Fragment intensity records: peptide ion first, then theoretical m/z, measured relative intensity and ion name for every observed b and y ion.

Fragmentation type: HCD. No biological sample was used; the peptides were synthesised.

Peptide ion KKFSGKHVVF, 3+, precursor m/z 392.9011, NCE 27
picco 129.102: 31 = b2²⁺, picco 166.086: 100 = y1
picco 257.197: 6 = b2, picco 265.155: 14 = y2
picco 387.219: 16 = y7²⁺, picco 407.240: 10 = b7²⁺
picco 456.774: 64 = b8²⁺, picco 506.309: 49 = b9²⁺
picco 524.801: 7 = y9²⁺, picco 676.414: 4 = b6
picco 773.430: 3 = y7

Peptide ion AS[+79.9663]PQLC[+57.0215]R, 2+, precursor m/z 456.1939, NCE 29
picco 175.119: 8 = y1, picco 239.043: 6 = b2
picco 335.150: 23 = y2, picco 337.176: 38 = y5²⁺
picco 448.234: 62 = y3, picco 576.292: 100 = y4
picco 673.345: 28 = y5

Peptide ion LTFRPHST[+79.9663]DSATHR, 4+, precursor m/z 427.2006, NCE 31
picco 156.593: 16 = y2²⁺, picco 175.119: 87 = y1
picco 207.116: 20 = y3²⁺, picco 215.139: 21 = b2
picco 242.635: 8 = y4²⁺, picco 259.658: 5 = b4²⁺
picco 286.151: 16 = y5²⁺, picco 312.178: 62 = y2
picco 376.714: 8 = b6²⁺, picco 413.226: 100 = y3
picco 484.263: 51 = y4, picco 497.888: 8 = y12³⁺
picco 518.309: 14 = b4, picco 531.570: 25 = y13³⁺
picco 546.217: 10 = y9²⁺, picco 568.250: 12 = b9²⁺
picco 571.295: 89 = y5, picco 686.322: 56 = y6
picco 752.420: 20 = b6